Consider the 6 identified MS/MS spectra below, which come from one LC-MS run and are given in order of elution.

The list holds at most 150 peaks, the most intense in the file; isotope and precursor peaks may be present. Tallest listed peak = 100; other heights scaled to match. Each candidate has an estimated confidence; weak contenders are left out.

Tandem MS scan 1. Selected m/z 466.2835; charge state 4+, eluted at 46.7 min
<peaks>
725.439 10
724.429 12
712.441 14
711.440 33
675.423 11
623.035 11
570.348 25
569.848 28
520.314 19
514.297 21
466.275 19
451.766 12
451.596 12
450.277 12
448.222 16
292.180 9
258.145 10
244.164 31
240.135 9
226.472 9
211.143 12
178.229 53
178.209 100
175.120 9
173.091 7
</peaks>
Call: ATK[GG]VPLVAEKPLKEPK, 90%
Molecular formula: C85H148N22O24; Calculated mass: 1861.1037 Da; Mass error: +0.6 ppm; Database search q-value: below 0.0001; Species: Homo sapiens
Identified fragments:
* 711.44 = y6
* 244.16 = y2
* 569.85 = y10 2+
* 570.35 = y10 2+ iso1
* 514.30 = b4
* 520.31 = y9 2+
* 712.44 = y6 iso1
* 450.28 = y12 3+
* 724.43 = b6
* 725.44 = b6 iso1
* 173.09 = b2

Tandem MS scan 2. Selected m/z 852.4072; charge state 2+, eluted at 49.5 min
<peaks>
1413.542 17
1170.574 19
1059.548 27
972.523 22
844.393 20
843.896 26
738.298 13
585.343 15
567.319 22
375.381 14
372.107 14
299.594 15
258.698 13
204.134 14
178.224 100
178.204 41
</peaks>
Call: QEVC[Carbamidomethyl]QSYK[GG]SLYGK, 90%
Molecular formula: C73H114N20O25S; Calculated mass: 1702.7985 Da; Mass error: +0.8 ppm; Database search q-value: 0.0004; Species: Homo sapiens
Identified fragments:
* 1059.55 = y8
* 843.90 = prec-NH3 2+
* 567.32 = y5
* 972.52 = y7
* 844.39 = prec-NH3 2+ iso1
* 1170.57 = y9-NH3
* 204.13 = y2

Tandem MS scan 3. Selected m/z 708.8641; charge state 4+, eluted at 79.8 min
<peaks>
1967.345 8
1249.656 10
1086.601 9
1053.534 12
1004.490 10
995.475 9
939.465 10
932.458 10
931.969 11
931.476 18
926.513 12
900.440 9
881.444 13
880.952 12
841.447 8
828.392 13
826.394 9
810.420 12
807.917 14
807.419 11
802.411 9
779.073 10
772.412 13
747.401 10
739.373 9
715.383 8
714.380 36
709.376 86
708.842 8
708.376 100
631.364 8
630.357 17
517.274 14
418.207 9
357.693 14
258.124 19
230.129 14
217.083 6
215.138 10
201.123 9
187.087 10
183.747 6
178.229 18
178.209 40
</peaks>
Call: AWELTQK[GG]TFAYTNHTVLPEALER, 90%
Molecular formula: C128H194N34O39; Calculated mass: 2831.4242 Da; Mass error: +1.1 ppm; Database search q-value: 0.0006; Species: Homo sapiens
Identified fragments:
* 714.38 = y6
* 258.12 = b2
* 931.48 = y16 2+
* 807.92 = y14 2+ iso1
* 230.13 = a2
* 357.69 = y6 2+
* 880.95 = y15 2+
* 807.42 = y14 2+
* 739.37 = b18 3+
* 826.39 = b13-NH3 2+
* 715.38 = y6 iso1

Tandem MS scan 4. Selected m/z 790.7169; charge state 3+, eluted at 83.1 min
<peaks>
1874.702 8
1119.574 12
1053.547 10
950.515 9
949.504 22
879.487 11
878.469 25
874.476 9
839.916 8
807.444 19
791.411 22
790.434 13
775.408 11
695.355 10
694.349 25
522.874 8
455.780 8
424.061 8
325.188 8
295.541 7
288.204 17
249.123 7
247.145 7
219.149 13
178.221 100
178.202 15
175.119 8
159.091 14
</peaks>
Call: EFEQIDK[GG]SGSWAAIYQDIR, 90%
Molecular formula: C105H156N28O35; Calculated mass: 2369.1288 Da; Mass error: +0.0 ppm; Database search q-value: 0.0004; Species: Homo sapiens
Identified fragments:
* 878.47 = y7
* 694.35 = y5
* 949.50 = y8
* 807.44 = y6
* 288.20 = y2
* 159.09 = immonium W
* 695.36 = y5 iso1
* 950.52 = y8 iso1
* 175.12 = y1
* 249.12 = a2

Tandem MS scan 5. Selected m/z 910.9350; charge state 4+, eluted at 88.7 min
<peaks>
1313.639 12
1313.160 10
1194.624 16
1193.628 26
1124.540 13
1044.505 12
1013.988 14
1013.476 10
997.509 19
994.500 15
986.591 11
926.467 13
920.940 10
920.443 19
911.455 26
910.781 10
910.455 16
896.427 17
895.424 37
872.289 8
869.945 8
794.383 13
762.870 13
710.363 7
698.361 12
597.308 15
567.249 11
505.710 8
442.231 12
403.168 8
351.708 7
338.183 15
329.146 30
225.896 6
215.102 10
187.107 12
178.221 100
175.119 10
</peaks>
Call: DVNLASC[Carbamidomethyl]AADGSVK[GG]LWSLDSDEPVADIEGHTVR, 90%
Molecular formula: C153H242N44O57S; Calculated mass: 3639.7111 Da; Mass error: -0.1 ppm; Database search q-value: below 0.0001; Species: Homo sapiens
Identified fragments:
* 329.15 = b3
* 1193.63 = y11
* 997.51 = y9
* 920.44 = y17 2+
* 1194.62 = y11 iso1
* 338.18 = internal HTV
* 597.31 = y11 2+
* 762.87 = y14 2+
* 926.47 = y8
* 187.11 = a2
* 698.36 = y6
* 442.23 = b4
* 175.12 = y1
* 920.94 = y17 2+ iso1
* 215.10 = b2
* 1013.48 = y18 2+

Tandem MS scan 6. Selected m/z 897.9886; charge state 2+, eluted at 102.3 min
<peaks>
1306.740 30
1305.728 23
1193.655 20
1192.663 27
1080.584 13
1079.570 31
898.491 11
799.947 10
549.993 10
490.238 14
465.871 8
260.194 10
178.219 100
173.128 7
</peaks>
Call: MSASILLSK[GG]LFDDLK, 90%
Molecular formula: C80H135N19O25S; Calculated mass: 1793.9597 Da; Mass error: +1.6 ppm; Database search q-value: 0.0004; Species: Homo sapiens
Identified fragments:
* 1079.57 = y8
* 1306.74 = b11 iso1
* 1192.66 = y9
* 1305.73 = b11
* 490.24 = b5
* 260.19 = y2

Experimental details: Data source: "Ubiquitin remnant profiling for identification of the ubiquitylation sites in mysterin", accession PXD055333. The sample was sourced from Homo sapiens. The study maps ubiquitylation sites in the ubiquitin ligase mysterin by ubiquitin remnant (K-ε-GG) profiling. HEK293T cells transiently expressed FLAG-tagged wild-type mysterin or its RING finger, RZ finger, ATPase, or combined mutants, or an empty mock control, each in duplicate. Sample conditions: strain: HEK293T; material: cells; genotype: mysterin RING finger mutant (H4014N) overexpression; extract: K-ε-GG ubiquitin remnant peptide enrichment. Digestion of the proteins employed trypsin. Instrument and fragmentation method: Orbitrap Fusion Lumos, HCD.